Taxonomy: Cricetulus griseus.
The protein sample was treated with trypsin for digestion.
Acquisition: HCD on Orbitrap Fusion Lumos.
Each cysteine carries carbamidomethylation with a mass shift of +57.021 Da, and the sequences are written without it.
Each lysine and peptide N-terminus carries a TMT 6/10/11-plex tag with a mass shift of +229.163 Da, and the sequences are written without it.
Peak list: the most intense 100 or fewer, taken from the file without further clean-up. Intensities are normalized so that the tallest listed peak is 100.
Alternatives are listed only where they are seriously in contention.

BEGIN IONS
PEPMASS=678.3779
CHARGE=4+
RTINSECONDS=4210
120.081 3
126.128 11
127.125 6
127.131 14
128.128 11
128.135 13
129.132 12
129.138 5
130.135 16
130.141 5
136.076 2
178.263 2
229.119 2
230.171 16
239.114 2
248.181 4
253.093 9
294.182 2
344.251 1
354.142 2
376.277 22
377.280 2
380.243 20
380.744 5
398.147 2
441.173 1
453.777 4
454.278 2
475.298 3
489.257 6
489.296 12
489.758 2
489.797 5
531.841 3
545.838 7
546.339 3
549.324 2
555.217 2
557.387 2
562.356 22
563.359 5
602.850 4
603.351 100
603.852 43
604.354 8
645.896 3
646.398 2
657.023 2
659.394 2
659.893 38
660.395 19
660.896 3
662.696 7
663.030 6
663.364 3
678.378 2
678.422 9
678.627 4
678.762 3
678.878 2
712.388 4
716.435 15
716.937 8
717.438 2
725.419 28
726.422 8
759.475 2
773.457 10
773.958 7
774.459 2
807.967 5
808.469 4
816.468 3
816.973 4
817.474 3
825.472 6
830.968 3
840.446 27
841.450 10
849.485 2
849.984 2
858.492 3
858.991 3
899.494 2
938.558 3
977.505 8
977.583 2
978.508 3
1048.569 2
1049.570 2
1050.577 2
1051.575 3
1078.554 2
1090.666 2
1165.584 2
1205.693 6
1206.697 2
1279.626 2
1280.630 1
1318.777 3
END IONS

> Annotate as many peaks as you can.
b7(2+) 603.35, b7(2+) 13C 603.85, b8(2+) 659.89, y3 725.42, y4 840.45, y2 562.36, y1 376.28, b3(2+) 380.24, b8(2+) 13C 660.40, tag reporter 130.14, cleaved tag 230.17, b9(2+) 716.44, tag reporter 127.13, tag reporter 128.14, tag reporter 129.13, b5(2+) 489.30, tag reporter 126.13, tag reporter 128.13, b10(2+) 773.46, y4 13C 841.45, int(HD) 253.09, y5 977.51, b9(2+) 13C 716.94, y3 13C 726.42, b7(2+) 13C2 604.35, b10(2+) 13C 773.96, b14(3+) 662.70, b6(2+) 545.84, b7 1205.69, b14(3+) 13C 663.03, tag reporter 127.13, y5(2+) 489.26, b11-H2O(2+) 807.97, b5(2+) 13C 489.80, b3(2+) 13C 380.74, y2 13C 563.36, tag reporter 130.14, tag reporter 129.14, b4(2+) 453.78, parent(4+) 13C 678.63, b11-H2O(2+) 13C 808.47, b11(2+) 816.97, y5 13C 978.51, b8(2+) 13C2 660.90, b6(2+) 13C 546.34, b12-H2O(2+) 858.49, b11(2+) 13C 817.47, b14(3+) 13C2 663.36, b8 1318.78, immonium F 120.08, b12-H2O(2+) 13C 858.99, b7 13C 1206.70, y1 13C 377.28, y5(2+) 13C 489.76, y8 1279.63, b3 759.48, parent(4+) 13C2 678.88, immonium Y 136.08, y6 1078.55, int(THD) 354.14, b5 977.58, int(TH) 239.11, b4(2+) 13C 454.28, y7 1165.58, b10(2+) 13C2 774.46, b9(2+) 13C2 717.44, b6 1090.67, parent(4+) 678.38, int(ID) 229.12, int(STHD) 441.17, y8 13C 1280.63

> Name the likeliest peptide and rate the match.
{"GKDFAIDIINSTHDYWK": "99%"}